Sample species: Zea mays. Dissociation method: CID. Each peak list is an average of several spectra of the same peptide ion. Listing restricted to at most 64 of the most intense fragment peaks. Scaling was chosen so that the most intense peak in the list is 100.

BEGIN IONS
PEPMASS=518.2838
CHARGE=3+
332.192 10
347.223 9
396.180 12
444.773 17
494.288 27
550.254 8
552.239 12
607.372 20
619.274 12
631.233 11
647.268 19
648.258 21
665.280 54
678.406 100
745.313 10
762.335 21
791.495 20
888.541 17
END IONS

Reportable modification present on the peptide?
No, nothing to report.

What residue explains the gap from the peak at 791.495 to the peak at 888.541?
A residue mass of 97.053, that of proline (P), matches the observed gap of 97.046.

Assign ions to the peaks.
347.223 → y3 +LSK
494.288 → y4 +F
607.372 → y5 +I
678.406 → y6 +A
791.495 → y7 +I
888.541 → y8 +P
444.773 → y8^2
396.180 → b4
550.254 → b6 +PG
665.280 → b7 +D
762.335 → b8 +P
647.268 → b7-H2O
648.258 → b7-NH3
745.313 → b8-NH3
332.192 → internal AIF

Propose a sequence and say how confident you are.
- NPPSPGDPIAIFLSK, very strong

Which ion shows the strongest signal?
That's y6 at m/z 678.406, in other words the last 6 residues (AIFLSK), charge 1+.

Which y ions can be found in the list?
y3, y4, y5, y6, y7 and y8.

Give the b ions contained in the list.
b4, b6, b7 and b8.

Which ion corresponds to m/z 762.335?
The peak at m/z 762.335 is the ion b8, which here means the first 8 residues (NPPSPGDP), charge 1+.